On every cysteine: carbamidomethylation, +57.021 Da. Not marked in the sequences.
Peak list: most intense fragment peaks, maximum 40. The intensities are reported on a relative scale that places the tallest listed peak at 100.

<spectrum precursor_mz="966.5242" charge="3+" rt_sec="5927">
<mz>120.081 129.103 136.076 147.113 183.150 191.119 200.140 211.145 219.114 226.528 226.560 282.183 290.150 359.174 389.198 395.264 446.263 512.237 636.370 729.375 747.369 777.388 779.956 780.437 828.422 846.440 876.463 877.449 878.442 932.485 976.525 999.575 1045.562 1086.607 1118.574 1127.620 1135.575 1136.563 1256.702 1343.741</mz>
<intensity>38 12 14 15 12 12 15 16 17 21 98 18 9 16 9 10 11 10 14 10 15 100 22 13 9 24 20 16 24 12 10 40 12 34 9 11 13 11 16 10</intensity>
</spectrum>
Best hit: AFASALDAVPLALAENSGLSPIETLAEVK [90%]
Modified residues: none
Calculated monoisotopic mass: 2896.5434 Da
Precursor error: +2.6 ppm
Precursor neutral mass: 2896.551 Da
Residues the ladder does not order: A1-F2, S4-A8, P10-A12, L13-N16, G18-L19, P21-L25, A26-V28
Peaks accounted for:
imm. F 120.081
y1-18 129.103
y1 147.113
a2 191.119
b2 219.114
internal PLA 282.183
b3 290.150
b4-18 359.174
internal PLAL 395.264
y4 446.263
b8 747.369
b9-18 828.422
b9 846.440
y9 999.575
y10 1086.607
b12 1127.620
y12 1256.702
y13 1343.741

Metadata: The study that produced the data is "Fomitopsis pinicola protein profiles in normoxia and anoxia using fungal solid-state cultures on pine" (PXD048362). The sample originates from Fomitopsis pinicola. The enzyme used for digestion was trypsin. Mass spectrometer: Orbitrap Exploris 480.